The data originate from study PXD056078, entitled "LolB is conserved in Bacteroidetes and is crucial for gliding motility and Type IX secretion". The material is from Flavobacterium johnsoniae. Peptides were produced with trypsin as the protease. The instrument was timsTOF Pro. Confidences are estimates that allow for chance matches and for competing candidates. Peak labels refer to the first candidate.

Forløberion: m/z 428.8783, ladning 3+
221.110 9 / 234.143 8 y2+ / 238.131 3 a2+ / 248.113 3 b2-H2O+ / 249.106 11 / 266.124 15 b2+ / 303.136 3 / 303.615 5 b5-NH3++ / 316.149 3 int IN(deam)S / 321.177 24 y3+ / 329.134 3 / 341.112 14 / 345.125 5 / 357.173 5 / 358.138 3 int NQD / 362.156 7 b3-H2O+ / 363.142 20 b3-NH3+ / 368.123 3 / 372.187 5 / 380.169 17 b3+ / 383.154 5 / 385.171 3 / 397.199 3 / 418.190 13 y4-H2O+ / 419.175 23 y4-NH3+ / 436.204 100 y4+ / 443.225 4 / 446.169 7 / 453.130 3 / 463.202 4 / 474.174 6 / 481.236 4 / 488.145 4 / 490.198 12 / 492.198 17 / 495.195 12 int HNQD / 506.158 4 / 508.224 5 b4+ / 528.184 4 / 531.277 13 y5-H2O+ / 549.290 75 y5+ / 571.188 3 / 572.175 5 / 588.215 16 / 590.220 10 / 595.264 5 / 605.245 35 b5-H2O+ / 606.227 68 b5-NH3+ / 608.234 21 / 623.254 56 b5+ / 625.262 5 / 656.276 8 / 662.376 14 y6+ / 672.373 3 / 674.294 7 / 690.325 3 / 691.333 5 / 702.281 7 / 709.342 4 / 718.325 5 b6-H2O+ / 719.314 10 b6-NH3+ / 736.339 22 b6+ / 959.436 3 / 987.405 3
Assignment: QHNQDLIN(deam)SSK
P(correct): 99%
Competing matches: none close
Modifications: deamidation on N8; Molecular formula: C52H85N17O21; Theoretical neutral mass: 1283.6106 Da; Explained intensity: 70%; Cleavages seen: 8 of 10; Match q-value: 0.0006; Neutral mass: 1283.613 Da; Residues whose order the peaks leave open: Q1-H2, S10-K11